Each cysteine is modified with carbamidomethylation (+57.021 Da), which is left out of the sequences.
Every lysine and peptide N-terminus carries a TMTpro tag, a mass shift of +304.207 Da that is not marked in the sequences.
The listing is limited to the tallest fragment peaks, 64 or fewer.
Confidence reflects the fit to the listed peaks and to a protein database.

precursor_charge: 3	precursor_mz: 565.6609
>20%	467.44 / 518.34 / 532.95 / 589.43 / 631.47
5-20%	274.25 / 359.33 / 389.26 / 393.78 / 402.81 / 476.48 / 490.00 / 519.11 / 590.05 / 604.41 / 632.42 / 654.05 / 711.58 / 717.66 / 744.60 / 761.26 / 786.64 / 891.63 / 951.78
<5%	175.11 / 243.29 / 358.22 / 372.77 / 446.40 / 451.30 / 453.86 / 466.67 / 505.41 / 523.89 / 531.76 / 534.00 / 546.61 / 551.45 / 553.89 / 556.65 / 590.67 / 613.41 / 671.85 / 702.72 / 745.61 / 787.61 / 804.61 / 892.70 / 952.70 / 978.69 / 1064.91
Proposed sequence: AEVLSFILEDVR (99%)
PTMs: only the fixed ones
Intensity explained: 87%
Bond coverage: 10 of 11
From protein: Symplekin (SYMPK, Q92797)
Organism: Homo sapiens
Order not shown by the fragments: A1-E2
Matched peaks: 175.11 -> y1; 274.25 -> y2; 389.26 -> y3; 518.34 -> y4; 631.47 -> y5; 744.60 -> y6; 891.63 -> y7; 446.40 -> y7^2; 978.69 -> y8; 490.00 -> y8^2; 505.41 -> b2; 604.41 -> b3; 717.66 -> b4; 804.61 -> b5; 951.78 -> b6; 476.48 -> b6^2; 1064.91 -> b7; 532.95 -> b7^2; 589.43 -> b8^2; 654.05 -> b9^2; 711.58 -> b10^2; 761.26 -> b11^2; 613.41 -> y5-18; 786.64 -> b5-18; 467.44 -> b6-18^2; 523.89 -> b7-18^2; 632.42 -> y5+i; 745.61 -> y6+i; 787.61 -> b5-18+i; 892.70 -> y7+i; 952.70 -> b6+i

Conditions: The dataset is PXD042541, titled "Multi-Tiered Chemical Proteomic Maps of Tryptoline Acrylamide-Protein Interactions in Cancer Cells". Sample source (organism): Homo sapiens. The peptides come from proteins digested with trypsin. The fragmentation method was CID. Fragment masses are of low resolution, good to about 0.5 m/z.